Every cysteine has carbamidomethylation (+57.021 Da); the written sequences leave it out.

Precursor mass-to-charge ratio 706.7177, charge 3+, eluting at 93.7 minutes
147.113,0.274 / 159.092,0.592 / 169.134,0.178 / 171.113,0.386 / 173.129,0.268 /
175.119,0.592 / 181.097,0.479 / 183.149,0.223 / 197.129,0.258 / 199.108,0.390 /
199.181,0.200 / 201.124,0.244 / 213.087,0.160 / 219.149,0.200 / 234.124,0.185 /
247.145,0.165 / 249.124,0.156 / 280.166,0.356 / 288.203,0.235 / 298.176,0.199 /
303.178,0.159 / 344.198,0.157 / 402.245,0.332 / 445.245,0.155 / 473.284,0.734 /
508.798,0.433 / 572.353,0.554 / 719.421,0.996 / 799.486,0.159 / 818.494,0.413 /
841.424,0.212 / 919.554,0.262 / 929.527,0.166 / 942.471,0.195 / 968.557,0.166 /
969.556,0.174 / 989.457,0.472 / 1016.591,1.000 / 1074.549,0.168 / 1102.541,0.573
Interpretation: [Delta:H(2)C(2)]-IKAEYEGDGIPTVFVAVAGR
Posterior probability: 60%
What each peak is: 171.113: int GI, 173.129: int TV-CO, 175.119: y1, 181.097: int PT-H2O, 199.108: int PT, 201.124: int TV, 219.149: int VF-CO, 247.145: int VF, 280.166: int PTV-H2O, 298.176: int PTV, 303.178: y3, 402.245: y4, 445.245: int PTVF, 473.284: y5, 508.798: y10^2+, 572.353: y6, 719.421: y7, 818.494: y8, 989.457: b9, 1016.591: y10, 1074.549: a10, 1102.541: b10

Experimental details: The biological material was derived from Homo sapiens. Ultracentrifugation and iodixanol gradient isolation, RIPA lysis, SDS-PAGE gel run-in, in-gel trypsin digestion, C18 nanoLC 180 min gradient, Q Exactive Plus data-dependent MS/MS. Proteolytic enzyme: trypsin. Instrument: Q Exactive Plus, HCD.